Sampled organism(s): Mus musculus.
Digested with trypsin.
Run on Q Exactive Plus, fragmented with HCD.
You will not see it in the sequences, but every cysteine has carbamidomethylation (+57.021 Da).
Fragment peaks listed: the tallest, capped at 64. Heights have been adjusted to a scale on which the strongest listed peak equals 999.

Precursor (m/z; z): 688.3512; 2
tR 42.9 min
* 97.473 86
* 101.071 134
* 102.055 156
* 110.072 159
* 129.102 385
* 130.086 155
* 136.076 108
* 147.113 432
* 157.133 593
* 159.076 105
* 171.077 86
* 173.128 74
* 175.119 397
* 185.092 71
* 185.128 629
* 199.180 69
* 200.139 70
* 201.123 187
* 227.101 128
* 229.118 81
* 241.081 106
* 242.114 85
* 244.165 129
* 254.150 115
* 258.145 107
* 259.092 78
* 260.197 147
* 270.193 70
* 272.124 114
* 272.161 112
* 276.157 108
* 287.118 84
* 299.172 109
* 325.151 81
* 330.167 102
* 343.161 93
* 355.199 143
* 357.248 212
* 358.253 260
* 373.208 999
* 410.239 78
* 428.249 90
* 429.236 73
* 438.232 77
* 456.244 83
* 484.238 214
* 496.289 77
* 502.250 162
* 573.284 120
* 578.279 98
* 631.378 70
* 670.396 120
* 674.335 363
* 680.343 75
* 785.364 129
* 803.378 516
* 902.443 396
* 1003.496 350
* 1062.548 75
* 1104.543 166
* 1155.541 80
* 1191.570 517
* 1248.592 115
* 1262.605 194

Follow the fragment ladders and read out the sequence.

A precursor at m/z 688.3512 with charge 2+ means a neutral mass of 1374.688 Da.

y series, C-terminal residue first, counted from water plus a proton (19.018):
y1 147.113: +128.095 = K
y2 276.157: +129.044 = E
y4 502.250: +226.093 = a gap that may be E + P (this step gives no order)
y5 573.284: +71.034 = A
y6 674.335: +101.051 = T
y7 803.378: +129.043 = E
y8 902.443: +99.065 = V
y10 1104.543: +202.100 = perhaps T + T
y11 1191.570: +87.027 = S
y12 1262.605: +71.035 = A
Subtract the last y ion from the whole peptide (MH+): 113.09 = L/I

Take a proton (1.007) as the start and read the b series from the N-terminus:
b2 185.128: +184.121 = a gap that may be A + L/I (this step gives no order)
b3 272.161: +87.033 = S
b4 373.208: +101.047 = T
b? 1003.496: +630.288 = a gap, left open
Delta mass, final b ion to full peptide (MH+ minus water): 354.19 = a gap, left open

Between the cleavages of b 373.208 and y 902.443, by the precursor mass: 101.05 = T
Between the cleavages of b 1003.496 and y 502.250, by the precursor mass: 129.04 = E
Between the cleavages of b 1003.496 and y 276.157, by the precursor mass: 97.05 = P

Spectrum assigned to IASTTVETAEPEK (calc. 1374.688 Da). These steps cannot tell L from I.

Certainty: 0.99
Identified fragments:
b4	373.208
b2	185.128
a2	157.133
y11	1191.570
y7	803.378
y1	147.113
y8	902.443
y1-18	129.102
y6	674.335
b10	1003.496
y4-18	484.238
y12	1262.605
int(TV)	201.123
y10	1104.543
y4	502.250
imm E	102.055
y1-17	130.086
b4-18	355.199
y7-18	785.364
a3	244.165
int(EP)	227.101
y5	573.284
b3-18	254.150
b3	272.161
y2	276.157
y2-18	258.145
int(AS)	159.076
int(TVE)	330.167
b5-18	456.244
int(VE)	229.118
int(TV-28)	173.128